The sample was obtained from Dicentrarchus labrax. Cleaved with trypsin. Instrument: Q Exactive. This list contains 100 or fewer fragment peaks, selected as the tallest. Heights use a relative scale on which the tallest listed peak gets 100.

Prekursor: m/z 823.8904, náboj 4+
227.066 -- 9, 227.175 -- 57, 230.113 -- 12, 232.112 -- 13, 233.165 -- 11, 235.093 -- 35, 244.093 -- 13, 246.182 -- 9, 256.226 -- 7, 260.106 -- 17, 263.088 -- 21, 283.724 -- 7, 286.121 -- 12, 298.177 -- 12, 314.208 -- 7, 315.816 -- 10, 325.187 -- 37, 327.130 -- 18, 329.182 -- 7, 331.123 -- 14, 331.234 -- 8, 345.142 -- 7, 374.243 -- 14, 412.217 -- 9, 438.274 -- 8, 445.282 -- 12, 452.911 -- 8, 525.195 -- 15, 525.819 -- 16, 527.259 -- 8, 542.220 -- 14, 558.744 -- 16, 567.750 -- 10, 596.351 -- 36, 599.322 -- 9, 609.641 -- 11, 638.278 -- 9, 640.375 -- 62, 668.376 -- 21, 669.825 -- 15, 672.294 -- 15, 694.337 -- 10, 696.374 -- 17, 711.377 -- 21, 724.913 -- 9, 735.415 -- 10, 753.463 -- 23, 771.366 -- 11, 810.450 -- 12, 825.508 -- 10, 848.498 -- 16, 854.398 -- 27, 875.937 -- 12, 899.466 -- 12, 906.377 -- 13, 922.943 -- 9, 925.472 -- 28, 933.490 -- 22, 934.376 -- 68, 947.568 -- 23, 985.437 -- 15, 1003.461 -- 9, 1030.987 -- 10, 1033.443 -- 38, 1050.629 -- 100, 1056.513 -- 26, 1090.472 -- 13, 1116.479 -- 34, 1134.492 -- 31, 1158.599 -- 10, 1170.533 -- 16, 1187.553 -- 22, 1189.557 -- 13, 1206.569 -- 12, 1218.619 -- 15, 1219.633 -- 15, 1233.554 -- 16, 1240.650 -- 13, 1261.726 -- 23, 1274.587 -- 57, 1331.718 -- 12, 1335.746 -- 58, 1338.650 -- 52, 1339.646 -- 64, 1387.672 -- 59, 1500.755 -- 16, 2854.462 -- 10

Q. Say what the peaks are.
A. y3 +IAK (331.234), y5 +HQ (596.351), y6 +D (711.377), y7 +V (810.450), y8 +D (925.472), y9 +M (1056.513), y10 +M (1187.553), y11 +S (1274.587), y12 +L (1387.672), y12^2 (694.337), y13 +I (1500.755), y17^2 (922.943), b2 +MM (263.088), b8 (934.376), b9 +V (1033.443), b10 +T (1134.492), b10^2 (567.750), b11 +V (1233.554), y3-NH3 (314.208), y10-NH3 (1170.533), b10-H2O (1116.479), b10-H2O^2 (558.744), a2 (235.093), a8 (906.377), GAT internal (230.113), DGA internal (244.093), TND internal (331.123), DGAT internal (345.142)

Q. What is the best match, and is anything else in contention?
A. MMVDRDGEVTVTNDGATILSMMDVDHQIAK - 99%

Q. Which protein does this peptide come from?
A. T-complex protein 1 subunit epsilon (A0A8C4HYI5), residues 86 to 115 (shared; other genes: 2).

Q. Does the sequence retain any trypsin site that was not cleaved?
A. Yes, 1: after R5.

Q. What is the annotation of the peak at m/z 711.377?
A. The ion at m/z 711.377 is y6, corresponding to the last 6 residues (DHQIAK), charge 1+.